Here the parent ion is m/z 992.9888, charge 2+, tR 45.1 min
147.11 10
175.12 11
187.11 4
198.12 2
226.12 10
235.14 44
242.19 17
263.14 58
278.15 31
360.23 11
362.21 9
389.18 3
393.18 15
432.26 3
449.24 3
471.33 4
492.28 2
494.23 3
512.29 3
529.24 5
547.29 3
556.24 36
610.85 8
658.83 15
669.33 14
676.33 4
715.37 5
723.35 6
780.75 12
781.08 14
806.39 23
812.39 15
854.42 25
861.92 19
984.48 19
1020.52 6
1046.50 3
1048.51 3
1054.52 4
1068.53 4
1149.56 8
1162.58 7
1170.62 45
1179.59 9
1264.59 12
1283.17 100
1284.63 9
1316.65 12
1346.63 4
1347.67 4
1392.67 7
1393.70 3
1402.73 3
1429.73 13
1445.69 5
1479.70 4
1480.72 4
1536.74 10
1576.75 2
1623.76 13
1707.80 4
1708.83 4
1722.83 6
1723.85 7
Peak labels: {"147.11": "y1 +K", "278.15": "y2 +M", "393.18": "y3 +D", "556.24": "y4 +Y", "669.33": "y5 +I", "806.39": "y6 +H", "1020.52": "y8 +TI", "1149.56": "y9 +E", "1264.59": "y10 +D", "1392.67": "y11 +K", "1479.70": "y12 +S", "1536.74": "y13 +G", "1623.76": "y14 +S", "812.39": "y14^2", "1722.83": "y15 +V", "861.92": "y15^2", "263.14": "b2 +YV", "362.21": "b3 +V", "449.24": "b4 +S", "1179.59": "b11", "1316.65": "b12 +H", "658.83": "b12^2", "1429.73": "b13 +I", "715.37": "b13^2", "854.42": "b15^2 +YD", "235.14": "a2", "984.48": "precursor-17^2", "187.11": "int(VS)", "529.24": "int(HIYD)", "1480.72": "y12 iso1"}
Best hit: YVVSGSKDETIHIYDMK - high
Formula: C88H137N21O29S
Monoisotopic mass: 1983.9612 Da
Explained intensity: 58%
Backbone bonds with an ion: 14 of 16
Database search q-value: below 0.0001
Protein: p21-activated protein kinase-interacting protein 1 (Pak1ip1, Q9DCE5)
Protein positions: 54-70
Protein's organism: Mus musculus
Measured neutral mass: 1983.963 Da
Order taken from the database: Y1-V2, T10-I11

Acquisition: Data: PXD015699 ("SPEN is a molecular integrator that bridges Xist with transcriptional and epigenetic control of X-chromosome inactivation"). Source species: Mus musculus. Sample conditions: material: nuclear extract; extract: GFP-trap immunoprecipitate. The digest was prepared with trypsin. Fragmentation by HCD; spectra measured on Q Exactive HF-X.